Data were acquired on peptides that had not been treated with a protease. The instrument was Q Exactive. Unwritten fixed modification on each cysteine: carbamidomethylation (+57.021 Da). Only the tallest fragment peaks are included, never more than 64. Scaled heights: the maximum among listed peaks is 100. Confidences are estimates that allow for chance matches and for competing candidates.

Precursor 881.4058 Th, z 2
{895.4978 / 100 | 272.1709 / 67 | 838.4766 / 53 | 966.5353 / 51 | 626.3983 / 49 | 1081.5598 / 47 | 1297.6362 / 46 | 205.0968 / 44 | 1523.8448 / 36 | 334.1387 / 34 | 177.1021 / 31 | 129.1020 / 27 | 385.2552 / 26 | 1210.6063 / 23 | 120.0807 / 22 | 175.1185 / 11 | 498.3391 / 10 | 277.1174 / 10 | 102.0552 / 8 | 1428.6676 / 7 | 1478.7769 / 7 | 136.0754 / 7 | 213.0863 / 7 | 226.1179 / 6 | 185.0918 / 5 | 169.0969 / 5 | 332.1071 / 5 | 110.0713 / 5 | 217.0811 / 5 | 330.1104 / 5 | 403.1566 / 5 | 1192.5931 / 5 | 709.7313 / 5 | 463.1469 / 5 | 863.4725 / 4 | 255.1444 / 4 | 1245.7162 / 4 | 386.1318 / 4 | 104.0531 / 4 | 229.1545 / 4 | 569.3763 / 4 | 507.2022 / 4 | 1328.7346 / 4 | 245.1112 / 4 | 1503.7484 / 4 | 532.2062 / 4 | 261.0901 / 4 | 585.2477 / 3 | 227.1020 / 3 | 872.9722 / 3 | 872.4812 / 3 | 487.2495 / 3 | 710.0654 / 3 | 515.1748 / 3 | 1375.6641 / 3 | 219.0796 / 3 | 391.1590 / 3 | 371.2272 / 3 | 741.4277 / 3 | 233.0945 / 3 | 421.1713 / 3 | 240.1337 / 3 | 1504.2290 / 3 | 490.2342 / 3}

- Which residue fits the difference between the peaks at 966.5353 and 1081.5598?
  The residue matching the gap of 115.0245 is aspartate (D), residue mass 115.0269.

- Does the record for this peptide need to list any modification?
  No.

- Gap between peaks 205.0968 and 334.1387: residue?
  A residue mass of 129.0426, that of glutamate (E), matches the observed gap of 129.0419.

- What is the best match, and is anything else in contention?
  GFEMSEDAGPDGALLPR
Confidence in the match: firm

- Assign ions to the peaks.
  102.0552 (imm(E)), 104.0531 (imm(M)), 120.0807 (imm(F)), 175.1185 (y1), 177.1021 (a2), 185.0918 (internal-PD-CO), 205.0968 (b2), 213.0863 (internal-PD), 217.0811 (internal-SE), 219.0796 (internal-MS), 226.1179 (internal-AGP), 233.0945 (internal-EM-CO), 255.1444 (y2-NH3), 261.0901 (internal-EM), 272.1709 (y2), 277.1174 (internal-FE), 332.1071 (internal-SED), 334.1387 (b3), 385.2552 (y3), 463.1469 (internal-MSED), 498.3391 (y4), 569.3763 (y5), 626.3983 (y6), 741.4277 (y7), 838.4766 (y8), 895.4978 (y9), 966.5353 (y10), 1081.5598 (y11), 1192.5931 (y12-H2O), 1210.6063 (y12), 1297.6362 (y13), 1428.6676 (y14)

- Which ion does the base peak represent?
  The ion observed at m/z 895.4978 is y9. It represents the last 9 residues (GPDGALLPR), charge 1+.

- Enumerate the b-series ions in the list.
  b2 and b3.